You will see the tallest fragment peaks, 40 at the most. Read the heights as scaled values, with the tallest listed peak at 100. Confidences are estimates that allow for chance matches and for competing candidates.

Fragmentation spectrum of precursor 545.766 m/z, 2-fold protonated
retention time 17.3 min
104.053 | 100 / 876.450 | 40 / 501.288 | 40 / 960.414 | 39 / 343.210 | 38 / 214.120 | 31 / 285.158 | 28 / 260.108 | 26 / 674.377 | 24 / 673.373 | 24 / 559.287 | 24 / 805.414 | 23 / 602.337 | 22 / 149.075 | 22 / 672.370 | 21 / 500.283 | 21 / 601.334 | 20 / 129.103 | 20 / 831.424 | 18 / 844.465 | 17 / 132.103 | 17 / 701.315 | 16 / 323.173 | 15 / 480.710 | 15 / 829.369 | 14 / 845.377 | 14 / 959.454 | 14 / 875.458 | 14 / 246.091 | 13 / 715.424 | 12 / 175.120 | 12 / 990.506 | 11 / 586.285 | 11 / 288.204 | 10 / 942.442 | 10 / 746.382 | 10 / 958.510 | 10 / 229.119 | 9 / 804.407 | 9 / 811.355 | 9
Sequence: MQKINDDNL - 99%
Mods: none
Monoisotopic mass: 1089.5125 Da
Matched intensity: 25%
Bond coverage: 3 of 8
Order not shown by the fragments: M1-Q2, K3-I4, N5-N8
Fragment assignments: 104.05 imm. M, 132.10 y1, 229.12 y2-17, 260.11 b2, 501.29 b4, 831.42 y7
Further peaks fit a co-eluting peptide: VNAMITDPAR [z=2] - 175.12 y1, 214.12 b2, 285.16 b3, 343.21 y3, 559.29 y5, 672.37 y6

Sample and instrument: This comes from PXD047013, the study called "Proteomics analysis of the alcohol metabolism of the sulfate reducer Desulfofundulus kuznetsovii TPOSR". Source organism: Desulfofundulus sp. TPOSR. Recorded for this sample: strain: TPOSR (DSM 110707); genome: GCF_011393055.1; material: cells; treatment: lactate (20 mM) as electron donor; time: mid-exponential phase. The proteins underwent trypsin digestion. Mass spectrometer: Orbitrap Exploris 480. Fragmentation method: HCD.